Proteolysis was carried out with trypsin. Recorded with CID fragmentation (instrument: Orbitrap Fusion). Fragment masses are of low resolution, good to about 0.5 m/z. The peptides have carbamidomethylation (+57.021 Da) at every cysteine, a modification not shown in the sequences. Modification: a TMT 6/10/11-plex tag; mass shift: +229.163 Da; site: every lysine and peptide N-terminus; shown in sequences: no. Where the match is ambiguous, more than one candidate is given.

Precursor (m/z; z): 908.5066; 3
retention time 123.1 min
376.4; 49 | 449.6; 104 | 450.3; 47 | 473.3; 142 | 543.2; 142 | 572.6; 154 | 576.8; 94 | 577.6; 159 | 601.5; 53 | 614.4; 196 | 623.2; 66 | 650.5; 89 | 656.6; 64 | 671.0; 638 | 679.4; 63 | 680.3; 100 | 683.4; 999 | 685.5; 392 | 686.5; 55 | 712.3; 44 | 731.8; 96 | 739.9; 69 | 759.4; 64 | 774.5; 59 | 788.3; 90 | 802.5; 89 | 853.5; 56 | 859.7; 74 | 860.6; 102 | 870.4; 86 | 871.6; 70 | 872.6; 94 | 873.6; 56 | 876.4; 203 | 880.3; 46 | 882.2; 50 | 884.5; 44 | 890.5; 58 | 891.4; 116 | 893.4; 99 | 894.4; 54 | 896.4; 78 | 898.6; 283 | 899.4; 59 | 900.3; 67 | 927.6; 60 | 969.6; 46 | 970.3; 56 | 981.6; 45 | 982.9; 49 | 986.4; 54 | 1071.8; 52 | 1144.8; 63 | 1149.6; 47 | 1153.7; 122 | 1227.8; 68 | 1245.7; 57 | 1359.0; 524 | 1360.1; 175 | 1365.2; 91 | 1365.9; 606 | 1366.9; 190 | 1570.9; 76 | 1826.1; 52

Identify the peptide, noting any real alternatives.
TGAILPAQYTLPDPSAPAEQPK (high, 99%)

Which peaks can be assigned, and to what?
y11^2 (683.4), b11-H2O^2 (671.0), y11 (1365.9), b11 (1359.0), b5 (685.5), y6 (898.6), y11 13C (1366.9), b11 13C (1360.1), y9^2 (577.6), b4 (572.6), y2 (473.3), y9 (1153.7), b11^2 (680.3), b13 (1570.9), y12^2 (739.9), b10-H2O (1227.8), b9 (1144.8), y6 13C (899.4), b10 (1245.7), b7 (853.5), b5 13C (686.5), y3 (601.5), b16 (1826.1), y1 (376.4), y7 (969.6), b8 (981.6)